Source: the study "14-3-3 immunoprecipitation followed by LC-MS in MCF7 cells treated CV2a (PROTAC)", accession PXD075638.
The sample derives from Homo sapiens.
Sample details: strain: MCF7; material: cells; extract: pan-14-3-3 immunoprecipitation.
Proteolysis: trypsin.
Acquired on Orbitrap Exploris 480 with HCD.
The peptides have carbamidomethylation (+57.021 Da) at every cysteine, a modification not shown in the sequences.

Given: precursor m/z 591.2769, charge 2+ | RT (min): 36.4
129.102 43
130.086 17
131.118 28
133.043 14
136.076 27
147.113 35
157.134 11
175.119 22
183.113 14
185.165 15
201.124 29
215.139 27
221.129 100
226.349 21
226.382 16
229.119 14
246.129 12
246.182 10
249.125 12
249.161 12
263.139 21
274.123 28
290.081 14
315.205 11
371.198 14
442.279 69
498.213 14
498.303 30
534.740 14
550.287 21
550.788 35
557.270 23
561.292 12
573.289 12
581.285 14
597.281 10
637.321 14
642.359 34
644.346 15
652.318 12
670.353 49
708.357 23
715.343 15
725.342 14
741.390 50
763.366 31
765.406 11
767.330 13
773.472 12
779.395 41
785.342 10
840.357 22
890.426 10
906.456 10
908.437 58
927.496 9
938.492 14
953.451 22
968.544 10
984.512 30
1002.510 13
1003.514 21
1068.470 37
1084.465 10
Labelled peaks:
y1 +K	147.113
y2 +V	246.182
y5 +FDE	637.321
y6 +A	708.357
y7 +A	779.395
y8 +E	908.437
y9 +C	1068.470
y9^2	534.740
b2 +IC	274.123
y1-H2O	129.102
y1-NH3	130.086
y8-H2O	890.426
a2	246.129
C(cam) immonium	133.043
Proposed sequence: ICEAAFDEVK, 99%
Modified residues: only the fixed ones
Formula: C51H80N12O18S
Precursor mass error: -3.5 ppm
Share of listed intensity explained: 25%
Bonds covered: 7 of 9
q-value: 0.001
Protein: Lamina-associated polypeptide 2, isoform alpha (TMPO, P42166)
Organism: Homo sapiens
Observed mass: 1180.539 Da
Residues the ladder does not order: F6-E8